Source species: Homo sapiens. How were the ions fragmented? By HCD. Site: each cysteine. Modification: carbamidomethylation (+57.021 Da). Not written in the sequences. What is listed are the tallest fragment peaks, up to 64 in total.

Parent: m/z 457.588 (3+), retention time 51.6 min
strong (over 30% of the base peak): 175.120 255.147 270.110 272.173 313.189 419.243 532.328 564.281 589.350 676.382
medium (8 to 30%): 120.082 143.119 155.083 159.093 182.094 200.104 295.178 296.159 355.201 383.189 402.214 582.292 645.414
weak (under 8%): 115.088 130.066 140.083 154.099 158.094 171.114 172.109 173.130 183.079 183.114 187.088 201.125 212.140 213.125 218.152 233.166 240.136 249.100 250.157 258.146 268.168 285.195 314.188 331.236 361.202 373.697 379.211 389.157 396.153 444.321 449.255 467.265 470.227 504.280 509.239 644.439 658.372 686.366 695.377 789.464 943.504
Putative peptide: QALPGDLSGLFPR
Estimated probability: 99%
Matched intensity: 84%
Backbone bonds with an ion: 10 of 12
Measured neutral mass: 1369.742 Da
Peaks accounted for:
589.350	y5
419.243	y3
270.110	internal PGD
676.382	y6
313.189	b3
272.173	y2
564.281	b6-H2O
175.120	y1
255.147	y2-NH3
532.328	y4
295.178	y5 2+
582.292	b6
120.082	immonium F
182.094	b2-H2O
200.104	b2
155.083	internal PG
296.159	b3-NH3
143.119	internal GL-CO
402.214	y3-NH3
258.146	internal LSG
658.372	y6-H2O
201.125	internal LS
158.094	y1-NH3
183.114	internal LS-H2O
449.255	b5-H2O
470.227	internal PGDLS
171.114	internal GL
943.504	y9-H2O
285.195	a3
173.130	internal LS-CO
183.079	b2-NH3
268.168	internal LPG
240.136	internal LSG-H2O
695.377	b7
172.109	a2
789.464	y7
467.265	b5